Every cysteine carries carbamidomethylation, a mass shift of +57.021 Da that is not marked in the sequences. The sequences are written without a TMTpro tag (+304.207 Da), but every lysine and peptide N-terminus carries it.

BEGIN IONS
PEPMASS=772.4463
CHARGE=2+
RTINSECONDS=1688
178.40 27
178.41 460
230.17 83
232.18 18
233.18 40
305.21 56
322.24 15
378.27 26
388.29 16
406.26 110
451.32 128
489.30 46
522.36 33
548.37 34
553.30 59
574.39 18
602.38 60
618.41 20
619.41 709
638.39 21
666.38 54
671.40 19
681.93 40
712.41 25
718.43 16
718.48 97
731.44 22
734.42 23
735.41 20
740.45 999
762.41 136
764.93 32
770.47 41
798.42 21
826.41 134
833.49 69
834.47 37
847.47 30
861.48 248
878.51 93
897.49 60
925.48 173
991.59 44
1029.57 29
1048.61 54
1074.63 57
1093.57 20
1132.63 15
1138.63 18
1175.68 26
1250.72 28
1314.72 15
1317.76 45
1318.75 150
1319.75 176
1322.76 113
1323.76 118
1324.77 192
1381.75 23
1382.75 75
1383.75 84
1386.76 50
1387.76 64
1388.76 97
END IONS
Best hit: TM[Oxidation]ICVPAK
Estimated confidence: 0.99
PTMs: oxidation on M2
Chemical formula: C55[13C]14H120N12[15N]4O18S2
Monoisotopic mass: 1542.8759 Da
Precursor error: +1.4 ppm
Cleavage: one end was not made by the enzyme
Peak assignments: tag ion (305.21), a1 (378.27), b1 (406.26), y1 (451.32), b2-CH4SO (489.30), y2 (522.36), b2 (553.30), y3-NH3 (602.38), y3 (619.41), a3 (638.39), b3 (666.38), y4 (718.48), p-CH4SO++ (740.45), b4-CH4SO (762.41), a4 (798.42), b4 (826.41), y5-NH3 (861.48), y5 (878.51), a5 (897.49), b5 (925.48), y6 (991.59), b7-CH4SO (1029.57), y7-CH4SO (1074.63), b7 (1093.57), y7 (1138.63)

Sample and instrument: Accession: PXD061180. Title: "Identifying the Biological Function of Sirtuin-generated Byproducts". Species: Homo sapiens. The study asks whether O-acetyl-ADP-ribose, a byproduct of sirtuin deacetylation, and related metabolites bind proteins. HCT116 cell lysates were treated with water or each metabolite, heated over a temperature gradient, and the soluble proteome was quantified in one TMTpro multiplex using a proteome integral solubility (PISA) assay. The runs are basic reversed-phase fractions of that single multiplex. Sample details: strain: HCT116; material: cell lysate; extract: soluble fraction after 48-58 °C heat gradient; multiplexed treatments: water control, O-acetyl-ADP-ribose, ADP-ribose, nicotinamide, NAD, AMP (1 mM each). The enzyme used for digestion was trypsin. Instrument used: Orbitrap Fusion Lumos. Fragmentation used: HCD.